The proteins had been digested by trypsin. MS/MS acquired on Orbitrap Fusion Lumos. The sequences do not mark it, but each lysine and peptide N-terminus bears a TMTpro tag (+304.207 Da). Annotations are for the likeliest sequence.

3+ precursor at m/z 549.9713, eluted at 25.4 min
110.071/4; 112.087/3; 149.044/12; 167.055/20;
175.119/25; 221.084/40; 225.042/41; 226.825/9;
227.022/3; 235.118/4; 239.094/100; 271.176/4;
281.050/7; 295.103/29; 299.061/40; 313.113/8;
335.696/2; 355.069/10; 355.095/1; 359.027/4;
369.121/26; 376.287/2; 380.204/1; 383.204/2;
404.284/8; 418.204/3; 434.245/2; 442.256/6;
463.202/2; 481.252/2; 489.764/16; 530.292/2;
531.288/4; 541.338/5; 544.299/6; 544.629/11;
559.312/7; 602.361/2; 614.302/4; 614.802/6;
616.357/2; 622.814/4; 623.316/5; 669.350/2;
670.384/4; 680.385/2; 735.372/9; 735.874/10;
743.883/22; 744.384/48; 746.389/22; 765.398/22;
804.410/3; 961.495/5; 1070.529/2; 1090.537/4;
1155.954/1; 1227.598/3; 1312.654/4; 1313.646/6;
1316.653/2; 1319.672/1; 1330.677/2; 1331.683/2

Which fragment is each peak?
175.119 y1 +R | 418.204 y3 +QD | 531.288 y4 +I | 765.398 y6 +PH | 383.204 y6²⁺ | 489.764 y8²⁺ +GR | 622.814 y10²⁺ +HE | 404.284 b1 +V | 541.338 b2 +H | 271.176 b2²⁺ | 670.384 b3 +E | 335.696 b3²⁺ | 442.256 b5²⁺ +GR | 559.312 b7²⁺ +PH | 961.495 y8-NH3 | 481.252 y8-NH3²⁺ | 1090.537 y9-NH3 | 1227.598 y10-NH3 | 614.302 y10-NH3²⁺ | 376.287 a1 | 544.299 parent-NH3³⁺ | 110.071 immonium H | 112.087 immonium R-NH3 | 544.629 parent-NH3³⁺ 13C | 614.802 y10-NH3²⁺ 13C | 623.316 y10²⁺ 13C

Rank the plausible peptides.
VHEGRPHIQDR (confidence 0.99)

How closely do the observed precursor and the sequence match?
The m/z should be 549.9715 in theory, so the error is -0.3 ppm.

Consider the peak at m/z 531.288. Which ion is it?
m/z 531.288 = y4; the last 4 residues (IQDR), charge 1+.

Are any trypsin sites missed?
Zero missed sites.

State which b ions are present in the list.
b1, b2, b3, b5 and b7.